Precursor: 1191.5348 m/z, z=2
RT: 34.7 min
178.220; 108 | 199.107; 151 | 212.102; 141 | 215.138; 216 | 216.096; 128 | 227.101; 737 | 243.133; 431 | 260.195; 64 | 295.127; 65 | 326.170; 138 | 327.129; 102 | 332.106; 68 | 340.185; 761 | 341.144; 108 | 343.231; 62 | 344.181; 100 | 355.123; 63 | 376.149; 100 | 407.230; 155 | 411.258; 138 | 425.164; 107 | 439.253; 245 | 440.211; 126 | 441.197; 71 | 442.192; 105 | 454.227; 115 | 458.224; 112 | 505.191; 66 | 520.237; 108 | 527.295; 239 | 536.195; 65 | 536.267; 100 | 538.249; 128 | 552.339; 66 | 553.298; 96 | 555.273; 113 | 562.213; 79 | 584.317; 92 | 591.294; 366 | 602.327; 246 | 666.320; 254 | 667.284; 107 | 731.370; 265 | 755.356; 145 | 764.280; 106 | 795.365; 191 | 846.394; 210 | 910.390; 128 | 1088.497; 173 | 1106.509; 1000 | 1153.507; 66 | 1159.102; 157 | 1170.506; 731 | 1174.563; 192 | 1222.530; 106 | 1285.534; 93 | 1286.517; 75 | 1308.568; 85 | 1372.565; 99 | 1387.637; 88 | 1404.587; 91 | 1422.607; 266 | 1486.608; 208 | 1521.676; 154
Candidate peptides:
1) LETNPELVNSDPYDEGW[Oxidation]M[Oxidation]IK	more likely than not
Observed mass: 2381.055 Da
Matched peaks:
178.220; 108 none | 199.107; 151 none | 212.102; 141 none | 215.138; 216 a2+ | 216.096; 128 none | 227.101; 737 none | 243.133; 431 b2+ | 260.195; 64 y2+ | 295.127; 65 none | 326.170; 138 b3-H2O+ | 327.129; 102 none | 332.106; 68 none | 340.185; 761 int. PEL | 341.144; 108 int. NPE | 343.231; 62 y3-CH4SO+ | 344.181; 100 b3+ | 355.123; 63 none | 376.149; 100 int. DPY | 407.230; 155 y3+ | 411.258; 138 none | 425.164; 107 none | 439.253; 245 int. PELV | 440.211; 126 b4-H2O+ | 441.197; 71 b4-NH3+ | 442.192; 105 int. ETNP | 454.227; 115 int. NPEL | 458.224; 112 b4+ | 505.191; 66 int. PYDE | 520.237; 108 none | 527.295; 239 none | 536.195; 65 none | 536.267; 100 none | 538.249; 128 b5-NH3+ | 552.339; 66 none | 553.298; 96 int. PELVN | 555.273; 113 b5+ | 562.213; 79 int. PYDEG | 584.317; 92 none | 591.294; 366 y4-H2O+ | 602.327; 246 y5-CH4SO+ | 666.320; 254 y5+ | 667.284; 107 b6-NH3+ | 731.370; 265 y6-CH4SO+ | 755.356; 145 none | 764.280; 106 int. PYDEGW[Oxidation] | 795.365; 191 y6+ | 846.394; 210 y7-CH4SO+ | 910.390; 128 y7+ | 1088.497; 173 none | 1106.509; 1000 y9-CH4SO+ | 1153.507; 66 none | 1159.102; 157 none | 1170.506; 731 y9+ | 1174.563; 192 none | 1222.530; 106 none | 1285.534; 93 y10+ | 1286.517; 75 none | 1308.568; 85 y11-CH4SO+ | 1372.565; 99 y11+ | 1387.637; 88 none | 1404.587; 91 none | 1422.607; 266 y12-CH4SO+ | 1486.608; 208 y12+ | 1521.676; 154 y13-CH4SO+

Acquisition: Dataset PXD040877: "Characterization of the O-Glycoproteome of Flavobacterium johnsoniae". In terms of species, the sample is from Flavobacterium johnsoniae UW101. Sample conditions: strain: UW101; material: soluble fraction; extract: SDS-PAGE gel bands, trypsin digest. Proteins were proteolysed with trypsin. The instrument was Orbitrap Fusion Lumos.